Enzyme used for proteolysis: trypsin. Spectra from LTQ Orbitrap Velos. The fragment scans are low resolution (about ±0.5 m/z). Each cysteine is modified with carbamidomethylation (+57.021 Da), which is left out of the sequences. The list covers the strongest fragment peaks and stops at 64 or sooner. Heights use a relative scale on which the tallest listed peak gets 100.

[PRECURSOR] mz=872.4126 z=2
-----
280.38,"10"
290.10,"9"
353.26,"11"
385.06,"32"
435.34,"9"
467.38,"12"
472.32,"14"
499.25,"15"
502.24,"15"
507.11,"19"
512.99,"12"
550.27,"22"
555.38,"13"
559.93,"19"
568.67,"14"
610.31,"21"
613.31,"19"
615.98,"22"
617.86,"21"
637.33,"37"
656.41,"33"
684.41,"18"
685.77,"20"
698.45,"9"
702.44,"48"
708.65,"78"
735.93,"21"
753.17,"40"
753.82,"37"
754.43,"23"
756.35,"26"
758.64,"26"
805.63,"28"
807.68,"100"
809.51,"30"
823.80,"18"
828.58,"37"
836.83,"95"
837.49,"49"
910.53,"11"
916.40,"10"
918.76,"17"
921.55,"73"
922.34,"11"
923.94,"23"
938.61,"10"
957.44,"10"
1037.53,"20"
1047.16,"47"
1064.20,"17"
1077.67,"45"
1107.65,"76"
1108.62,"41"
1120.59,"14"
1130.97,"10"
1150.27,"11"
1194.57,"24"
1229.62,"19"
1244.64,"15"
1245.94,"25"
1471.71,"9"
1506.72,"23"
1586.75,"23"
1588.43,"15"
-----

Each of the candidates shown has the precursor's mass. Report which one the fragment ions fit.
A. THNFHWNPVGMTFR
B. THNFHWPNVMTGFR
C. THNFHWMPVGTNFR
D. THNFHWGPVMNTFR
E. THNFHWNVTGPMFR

Answer: E
The number of matched b and y ions is 8 for A, 7 for B, 8 for C, 7 for D and 11 for E.

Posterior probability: 0.99
What each peak is: [(550.27, "y4"), (708.65, "y6"), (807.68, "y7"), (921.55, "y8"), (1107.65, "y9"), (1244.64, "y10"), (753.82, "y12^2"), (353.26, "b3"), (637.33, "b5"), (1194.57, "b10"), (435.34, "y3-H2O"), (805.63, "b6-H2O"), (1120.59, "b9-NH3"), (472.32, "a4"), (1108.62, "y9 iso1")]